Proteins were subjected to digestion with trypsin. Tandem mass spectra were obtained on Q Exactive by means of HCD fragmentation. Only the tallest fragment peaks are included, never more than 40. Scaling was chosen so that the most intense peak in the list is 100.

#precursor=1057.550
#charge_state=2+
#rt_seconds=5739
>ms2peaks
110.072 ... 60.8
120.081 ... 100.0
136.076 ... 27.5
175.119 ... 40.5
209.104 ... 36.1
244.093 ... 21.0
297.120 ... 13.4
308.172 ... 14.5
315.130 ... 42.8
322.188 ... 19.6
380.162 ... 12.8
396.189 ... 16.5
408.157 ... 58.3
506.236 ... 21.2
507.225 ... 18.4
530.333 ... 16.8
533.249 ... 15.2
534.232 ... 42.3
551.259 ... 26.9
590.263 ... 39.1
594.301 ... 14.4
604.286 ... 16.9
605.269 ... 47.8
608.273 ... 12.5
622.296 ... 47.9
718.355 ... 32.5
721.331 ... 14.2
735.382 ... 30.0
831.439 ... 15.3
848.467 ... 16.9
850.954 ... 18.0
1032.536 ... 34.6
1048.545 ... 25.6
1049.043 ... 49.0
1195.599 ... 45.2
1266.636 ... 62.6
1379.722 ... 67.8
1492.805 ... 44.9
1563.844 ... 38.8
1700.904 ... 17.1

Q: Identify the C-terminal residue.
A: Arginine (R)

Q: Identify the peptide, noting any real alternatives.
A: QDAVHAILAYSQSAEELLR 99%

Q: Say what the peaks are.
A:
* 110.072 = H immonium
* 136.076 = Y immonium
* 175.119 = y1
* 209.104 = int(HA)
* 244.093 = b2
* 297.120 = b3-H2O
* 308.172 = int(AVH)
* 315.130 = b3
* 322.188 = int(HAI)
* 396.189 = b4-H2O
* 530.333 = y4
* 533.249 = b5-H2O
* 534.232 = b5-NH3
* 551.259 = b5
* 594.301 = a6
* 604.286 = b6-H2O
* 605.269 = b6-NH3
* 622.296 = b6
* 718.355 = b7-NH3
* 735.382 = b7
* 831.439 = b8-NH3
* 848.467 = b8
* 850.954 = y15^2
* 1032.536 = y9
* 1048.545 = p-H2O^2
* 1049.043 = p-NH3^2
* 1195.599 = y10
* 1266.636 = y11
* 1379.722 = y12
* 1492.805 = y13
* 1563.844 = y14
* 1700.904 = y15